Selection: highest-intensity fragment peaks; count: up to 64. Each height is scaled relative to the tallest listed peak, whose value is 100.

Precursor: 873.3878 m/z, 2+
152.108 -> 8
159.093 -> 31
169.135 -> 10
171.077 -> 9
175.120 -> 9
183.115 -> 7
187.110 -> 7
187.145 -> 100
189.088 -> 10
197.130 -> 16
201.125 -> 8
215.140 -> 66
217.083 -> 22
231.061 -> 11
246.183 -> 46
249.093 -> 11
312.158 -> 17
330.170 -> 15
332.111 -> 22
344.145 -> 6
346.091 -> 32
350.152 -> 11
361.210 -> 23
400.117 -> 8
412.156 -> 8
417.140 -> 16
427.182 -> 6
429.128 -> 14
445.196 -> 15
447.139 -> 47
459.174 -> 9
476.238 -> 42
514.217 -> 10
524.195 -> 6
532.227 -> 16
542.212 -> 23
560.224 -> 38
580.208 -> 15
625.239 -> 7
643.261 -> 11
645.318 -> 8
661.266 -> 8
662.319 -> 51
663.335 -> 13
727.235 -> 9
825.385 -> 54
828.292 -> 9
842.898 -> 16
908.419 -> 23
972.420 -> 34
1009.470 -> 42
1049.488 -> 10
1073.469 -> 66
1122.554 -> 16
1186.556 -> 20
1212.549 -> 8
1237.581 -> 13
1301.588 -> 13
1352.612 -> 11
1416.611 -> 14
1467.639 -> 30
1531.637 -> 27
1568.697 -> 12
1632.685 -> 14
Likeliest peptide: ITDDDLTM(ox)YWDDVK
Certainty: 0.99
Modified residues: oxidation on M8; Theoretical neutral mass: 1744.7502 Da; Precursor error: +6.2 ppm; Cleavages seen: 12 of 13; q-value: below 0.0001; Measured neutral mass: 1744.761 Da
What each peak is:
187.145 → a2
215.140 → b2
1073.469 → y8
825.385 → y6
662.319 → y5
447.139 → internal TDDD
246.183 → y2
1009.470 → y8-CH4SO
476.238 → y4
560.224 → b5
972.420 → y7
346.091 → internal DDD
159.093 → Imm-W
1467.639 → y12-CH4SO
1531.637 → y12
908.419 → y7-CH4SO
361.210 → y3
542.212 → b5-H2O
332.111 → internal TDD
217.083 → internal TD
1186.556 → y9
312.158 → b3-H2O
1122.554 → y9-CH4SO
197.130 → b2-H2O
532.227 → a5
330.170 → b3
445.196 → b4
580.208 → internal YWDD
1416.611 → y11
1632.685 → y13
1237.581 → y10-CH4SO
1301.588 → y10
249.093 → internal TM(ox)
350.152 → internal YW
1352.612 → y11-CH4SO
231.061 → internal DD
189.088 → internal TD-CO
459.174 → internal DDDL
412.156 → internal TM(ox)Y
344.145 → internal DDL
427.182 → b4-H2O

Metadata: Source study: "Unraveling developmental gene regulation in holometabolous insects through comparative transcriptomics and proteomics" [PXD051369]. The origin of the sample is Bombyx mori. Sample details: material: whole animal; time: egg, freshly laid (white); stage: egg. Peptides were generated by digestion with trypsin. The spectra come from Orbitrap Exploris 480, and fragmentation was by HCD.